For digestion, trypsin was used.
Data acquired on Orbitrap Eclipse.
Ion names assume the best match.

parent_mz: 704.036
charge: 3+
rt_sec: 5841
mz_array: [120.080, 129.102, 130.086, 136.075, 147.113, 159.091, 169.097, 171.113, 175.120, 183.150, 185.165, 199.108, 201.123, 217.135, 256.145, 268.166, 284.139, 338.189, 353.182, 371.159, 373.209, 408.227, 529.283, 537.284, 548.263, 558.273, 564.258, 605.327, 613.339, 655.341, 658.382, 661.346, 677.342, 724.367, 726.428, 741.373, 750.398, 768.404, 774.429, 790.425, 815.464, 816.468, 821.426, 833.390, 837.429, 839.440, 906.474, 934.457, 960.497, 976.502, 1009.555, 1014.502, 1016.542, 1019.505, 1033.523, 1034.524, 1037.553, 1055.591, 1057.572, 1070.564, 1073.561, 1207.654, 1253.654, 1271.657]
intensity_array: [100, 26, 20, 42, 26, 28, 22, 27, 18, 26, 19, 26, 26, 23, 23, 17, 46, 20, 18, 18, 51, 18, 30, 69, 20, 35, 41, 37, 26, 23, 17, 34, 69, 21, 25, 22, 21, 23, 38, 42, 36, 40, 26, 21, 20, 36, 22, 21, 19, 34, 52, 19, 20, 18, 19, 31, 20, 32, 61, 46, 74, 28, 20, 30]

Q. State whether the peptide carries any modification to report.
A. Yes, list oxidation on M17.

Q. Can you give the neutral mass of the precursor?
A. 2109.086 Da. Working: subtract the proton mass 1.00728 from the m/z, then multiply by 3.

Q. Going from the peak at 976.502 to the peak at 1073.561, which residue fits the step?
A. It works out to 97.059, which fits proline (P) (residue mass 97.053).

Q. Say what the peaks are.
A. 1073.56 -> y8, 537.28 -> y8^2, 677.34 -> y5, 1009.56 -> a11, 790.43 -> y6, 564.26 -> y4, 839.44 -> b9, 558.27 -> b6, 976.50 -> y7, 1271.66 -> y10, 1207.65 -> y10-CH4SO, 159.09 -> Imm-W, 613.34 -> y5-CH4SO, 726.43 -> y6-CH4SO, 768.40 -> b8, 750.40 -> b8-H2O, 1037.55 -> b11, 1253.65 -> y10-H2O, 175.12 -> y1, 353.18 -> b4-NH3, 268.17 -> int. GPL

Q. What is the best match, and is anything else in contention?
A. QALGMGPLAPTPWLINM[+15.9949]QR (very high, 99%)

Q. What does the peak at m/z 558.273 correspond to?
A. The ion b6 gives the peak at m/z 558.273; it corresponds to the first 6 residues (QALGMG), charge 1+.

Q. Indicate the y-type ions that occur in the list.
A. y1, y4, y5, y6, y7, y8 and y10.